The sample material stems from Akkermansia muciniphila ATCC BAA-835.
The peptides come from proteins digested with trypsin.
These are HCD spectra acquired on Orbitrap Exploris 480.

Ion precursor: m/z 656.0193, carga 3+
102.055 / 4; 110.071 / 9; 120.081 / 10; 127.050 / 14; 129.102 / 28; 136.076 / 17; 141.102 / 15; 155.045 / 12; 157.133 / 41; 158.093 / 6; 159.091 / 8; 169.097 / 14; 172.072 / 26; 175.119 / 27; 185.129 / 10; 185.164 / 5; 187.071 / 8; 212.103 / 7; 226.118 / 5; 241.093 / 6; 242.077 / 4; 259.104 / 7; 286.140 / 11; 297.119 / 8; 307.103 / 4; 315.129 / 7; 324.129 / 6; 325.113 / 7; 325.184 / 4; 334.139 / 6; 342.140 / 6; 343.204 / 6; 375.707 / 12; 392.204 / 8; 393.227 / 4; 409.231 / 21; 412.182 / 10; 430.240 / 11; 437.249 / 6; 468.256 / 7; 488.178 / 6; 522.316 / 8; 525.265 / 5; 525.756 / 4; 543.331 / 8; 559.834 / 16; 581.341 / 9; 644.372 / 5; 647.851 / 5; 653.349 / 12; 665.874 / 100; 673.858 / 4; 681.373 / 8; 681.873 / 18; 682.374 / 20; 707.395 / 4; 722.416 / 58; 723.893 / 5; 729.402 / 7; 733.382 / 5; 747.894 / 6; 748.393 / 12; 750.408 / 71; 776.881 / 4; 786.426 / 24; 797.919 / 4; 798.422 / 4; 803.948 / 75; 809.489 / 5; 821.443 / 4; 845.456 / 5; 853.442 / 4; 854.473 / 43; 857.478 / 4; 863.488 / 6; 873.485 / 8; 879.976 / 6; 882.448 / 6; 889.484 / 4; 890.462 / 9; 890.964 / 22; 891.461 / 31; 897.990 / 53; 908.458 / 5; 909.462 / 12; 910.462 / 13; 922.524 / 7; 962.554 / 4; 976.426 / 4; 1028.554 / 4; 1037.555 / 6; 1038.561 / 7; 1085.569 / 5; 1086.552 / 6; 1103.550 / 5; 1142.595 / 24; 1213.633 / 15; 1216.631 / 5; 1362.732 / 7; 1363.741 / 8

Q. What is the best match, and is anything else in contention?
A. GNSTYLPDRVLPMLPHR
How sure: 0.99

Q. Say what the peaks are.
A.
110.071 → imm(H)
136.076 → imm(Y)
155.045 → b2-NH3
158.093 → y1-NH3
172.072 → b2
175.119 → y1
241.093 → b3-H2O
242.077 → b3-NH3
259.104 → b3
342.140 → b4-H2O
375.707 → y6++
392.204 → y3-NH3
409.231 → y3
468.256 → internal PDRV
522.316 → y4
559.834 → y9++
581.341 → internal PDRVL
653.349 → y5
665.874 → y11++
722.416 → y12++
733.382 → y6-NH3
750.408 → y6
803.948 → y13++
854.473 → y14++
863.488 → y7
897.990 → y15++
962.554 → y8
1103.550 → b10
1216.631 → b11

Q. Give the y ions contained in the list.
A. y1, y3, y4, y5, y6, y7, y8, y9, y11, y12, y13, y14 and y15.

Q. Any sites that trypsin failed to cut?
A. 1 skipped, after R9.

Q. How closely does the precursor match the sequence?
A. Expected m/z 656.0158; deviation +5.4 ppm.

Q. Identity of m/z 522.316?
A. m/z 522.316, ion y4, the last 4 residues (LPHR), charge 1+.